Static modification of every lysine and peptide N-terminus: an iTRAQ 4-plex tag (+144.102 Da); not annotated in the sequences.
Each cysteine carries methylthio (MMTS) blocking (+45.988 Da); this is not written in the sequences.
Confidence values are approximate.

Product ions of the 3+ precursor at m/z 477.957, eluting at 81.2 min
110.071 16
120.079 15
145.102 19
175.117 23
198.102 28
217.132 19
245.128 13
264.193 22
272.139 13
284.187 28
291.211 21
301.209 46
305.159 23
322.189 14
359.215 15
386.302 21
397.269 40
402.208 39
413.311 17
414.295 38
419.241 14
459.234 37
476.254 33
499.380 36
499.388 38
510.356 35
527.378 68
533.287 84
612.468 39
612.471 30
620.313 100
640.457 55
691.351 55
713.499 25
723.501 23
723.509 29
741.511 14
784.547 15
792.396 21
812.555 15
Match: RILLTASGGPFR
Reliability: 0.99
Formula: C62[13C]3H110N19[15N]O16 | Share of listed intensity explained: 77% | Cleavages seen: 11 of 11 | Protein's organism: Acidithiobacillus ferrooxidans | Residues whose order the peaks leave open: none
Identified fragments: y(1) = 175.117, y(2) = 322.189, y(3) = 419.241, y(4) = 476.254, y(5) = 533.287, y(6) = 620.313, y(7) = 691.351, y(8) = 792.396, b(1) = 301.209, b(2) = 414.295, b(3) = 527.378, b(3)^2 = 264.193, b(4) = 640.457, b(5) = 741.511, b(6) = 812.555, y(2)-NH3 = 305.159, y(3)-NH3 = 402.208, y(4)-NH3 = 459.234, b(2)-NH3 = 397.269, b(3)-NH3 = 510.356, b(5)-H2O = 723.501, a(2) = 386.302, a(3) = 499.380, a(4) = 612.468, a(6) = 784.547, int PF-CO = 217.132, int PF = 245.128, immonium F = 120.079

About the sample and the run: The sample material stems from Acidithiobacillus ferrooxidans ATCC 53993. The sample: strain: ATCC 53993; material: cells; itraq mix: control (114), adapted to 100 mM CdSO4 (115), 60 min shock in 75 mM CdSO4 (116). Digested with trypsin. The peptides were measured on TripleTOF 5600.